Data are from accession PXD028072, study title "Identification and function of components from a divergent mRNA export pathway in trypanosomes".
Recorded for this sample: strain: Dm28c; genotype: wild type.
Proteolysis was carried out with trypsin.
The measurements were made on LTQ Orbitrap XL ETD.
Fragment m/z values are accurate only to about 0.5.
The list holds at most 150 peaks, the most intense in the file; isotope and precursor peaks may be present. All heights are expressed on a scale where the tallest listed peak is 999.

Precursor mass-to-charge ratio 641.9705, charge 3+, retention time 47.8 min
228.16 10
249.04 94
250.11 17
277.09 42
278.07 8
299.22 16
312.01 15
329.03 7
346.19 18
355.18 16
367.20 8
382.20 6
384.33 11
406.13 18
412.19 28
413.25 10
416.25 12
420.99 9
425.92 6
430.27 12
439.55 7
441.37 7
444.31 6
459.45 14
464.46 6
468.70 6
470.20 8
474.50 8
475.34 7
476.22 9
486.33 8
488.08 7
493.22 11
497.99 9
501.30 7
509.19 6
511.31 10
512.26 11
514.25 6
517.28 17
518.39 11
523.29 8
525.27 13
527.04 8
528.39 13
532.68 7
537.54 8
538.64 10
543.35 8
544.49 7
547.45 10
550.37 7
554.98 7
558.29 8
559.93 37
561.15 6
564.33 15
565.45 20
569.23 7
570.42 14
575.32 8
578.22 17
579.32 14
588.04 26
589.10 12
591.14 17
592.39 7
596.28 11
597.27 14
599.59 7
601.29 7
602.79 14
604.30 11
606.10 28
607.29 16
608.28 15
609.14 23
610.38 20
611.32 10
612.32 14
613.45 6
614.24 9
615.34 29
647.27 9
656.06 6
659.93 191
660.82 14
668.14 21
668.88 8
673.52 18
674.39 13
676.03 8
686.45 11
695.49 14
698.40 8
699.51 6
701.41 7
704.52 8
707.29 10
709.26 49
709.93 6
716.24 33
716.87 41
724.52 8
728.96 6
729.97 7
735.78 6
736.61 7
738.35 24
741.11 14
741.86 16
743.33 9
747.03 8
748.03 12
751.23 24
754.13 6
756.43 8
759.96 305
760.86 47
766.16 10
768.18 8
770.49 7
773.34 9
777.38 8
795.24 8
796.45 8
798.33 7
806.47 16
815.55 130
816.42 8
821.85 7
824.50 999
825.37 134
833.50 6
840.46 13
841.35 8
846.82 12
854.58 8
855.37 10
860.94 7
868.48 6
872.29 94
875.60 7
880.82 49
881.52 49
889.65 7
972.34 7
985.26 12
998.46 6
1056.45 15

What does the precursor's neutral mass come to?
1922.890 Da = 3 × (m/z − 1.00728).

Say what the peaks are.
559.93 is y10(2+) | 659.93 is y12(2+) +AE | 716.24 is y13(2+) +L | 759.96 is y14(2+) +S | 824.50 is y15(2+) +E | 880.82 is y16(2+) +L | 277.09 is b2 +YL | 615.34 is y11-18(2+) | 815.55 is y15-18(2+) | 249.04 is a2 | 872.29 is y16-18(2+) or y16-17(2+)

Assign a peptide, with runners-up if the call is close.
YLESLAEYDAEEAKHGV
How sure: 0.99

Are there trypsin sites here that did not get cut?
n = 1; after K14.

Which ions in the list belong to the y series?
y10, y12, y13, y14, y15 and y16.